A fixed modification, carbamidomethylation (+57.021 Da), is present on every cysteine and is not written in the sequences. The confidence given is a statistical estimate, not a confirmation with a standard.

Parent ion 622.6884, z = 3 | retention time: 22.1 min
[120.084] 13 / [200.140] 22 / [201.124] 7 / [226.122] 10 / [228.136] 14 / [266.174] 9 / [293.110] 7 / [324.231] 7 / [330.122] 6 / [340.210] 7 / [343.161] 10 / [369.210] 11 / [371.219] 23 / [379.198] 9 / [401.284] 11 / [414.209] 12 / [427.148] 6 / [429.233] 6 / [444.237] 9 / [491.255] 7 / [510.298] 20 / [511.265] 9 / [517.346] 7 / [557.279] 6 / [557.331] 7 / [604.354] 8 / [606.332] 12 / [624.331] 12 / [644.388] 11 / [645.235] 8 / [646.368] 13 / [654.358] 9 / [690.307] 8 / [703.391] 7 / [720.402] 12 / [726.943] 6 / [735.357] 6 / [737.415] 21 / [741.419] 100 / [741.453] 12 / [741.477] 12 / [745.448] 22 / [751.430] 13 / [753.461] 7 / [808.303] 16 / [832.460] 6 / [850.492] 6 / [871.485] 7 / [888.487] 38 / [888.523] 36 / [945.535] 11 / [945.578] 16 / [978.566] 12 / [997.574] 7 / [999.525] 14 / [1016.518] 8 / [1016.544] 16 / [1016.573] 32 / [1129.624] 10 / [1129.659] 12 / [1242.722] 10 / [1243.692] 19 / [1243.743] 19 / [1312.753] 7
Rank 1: NIDAPILLQFPQDILR (99%)
PTMs: none | Precursor error: +1.2 ppm | Backbone bonds with an ion: 9 of 15 | Measured neutral mass: 1865.043 Da | Residues whose order the peaks leave open: N1-I2, P5-I6, P11-D13, I14-R16
Assigned peaks:
- 200.140: a2
- 228.136: b2
- 343.161: b3
- 371.219: y6²⁺
- 401.284: y3
- 606.332: b6-H2O
- 624.331: b6
- 720.402: b7-NH3
- 726.943: y12²⁺
- 737.415: b7
- 741.419: y6
- 753.461: y13-H2O²⁺
- 850.492: b8
- 888.487: y7
- 978.566: b9
- 999.525: y8-NH3
- 1016.544: y8
- 1129.624: y9
- 1242.722: y10

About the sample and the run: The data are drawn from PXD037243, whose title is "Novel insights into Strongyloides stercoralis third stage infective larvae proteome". Sample origin: Strongyloides stercoralis. Experimental condition: material: infective third-stage larvae (iL3); time: 3 days agar plate culture; extract: RapiGest SF in TEAB lysate, tryptic digest. Proteins were digested with trypsin. Source instrument: TripleTOF 5600.